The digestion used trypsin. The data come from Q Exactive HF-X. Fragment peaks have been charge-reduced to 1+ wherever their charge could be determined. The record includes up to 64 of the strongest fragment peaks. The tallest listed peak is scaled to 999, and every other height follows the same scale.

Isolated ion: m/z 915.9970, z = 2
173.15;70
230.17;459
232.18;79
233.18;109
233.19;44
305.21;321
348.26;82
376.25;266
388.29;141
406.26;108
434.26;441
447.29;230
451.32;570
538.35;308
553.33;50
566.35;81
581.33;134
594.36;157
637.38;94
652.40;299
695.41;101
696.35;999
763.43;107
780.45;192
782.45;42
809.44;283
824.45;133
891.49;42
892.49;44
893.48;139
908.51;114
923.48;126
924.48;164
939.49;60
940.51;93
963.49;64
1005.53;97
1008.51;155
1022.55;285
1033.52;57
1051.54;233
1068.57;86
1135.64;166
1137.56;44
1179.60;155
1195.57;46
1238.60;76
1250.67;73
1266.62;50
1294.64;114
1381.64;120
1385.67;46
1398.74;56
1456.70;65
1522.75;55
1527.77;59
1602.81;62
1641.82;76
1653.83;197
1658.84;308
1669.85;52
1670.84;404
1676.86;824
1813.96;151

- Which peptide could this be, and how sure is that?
  [TMTpro]-EFDINQQNSK[TMTpro]
Probability correct: 0.99

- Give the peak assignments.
  whole tag at 305.21, a1 at 406.26, b1 at 434.26, y1 at 451.32, y2 at 538.35, a2 at 553.33, b2 at 581.33, y3 at 652.40, b3 at 696.35, y4-17 at 763.43, y4 at 780.45, b4 at 809.44, y5-17 at 891.49, y5-17 iso1 at 892.49, y5 at 908.51, b5 at 923.48, y6-17 at 1005.53, y6 at 1022.55, b6-18 at 1033.52, b6 at 1051.54, y7 at 1135.64, b7 at 1179.60, y8 at 1250.67

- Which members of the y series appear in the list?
  y1, y2, y3, y4, y5, y6, y7 and y8.

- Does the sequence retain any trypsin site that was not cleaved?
  None.

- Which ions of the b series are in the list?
  b1, b2, b3, b4, b5, b6 and b7.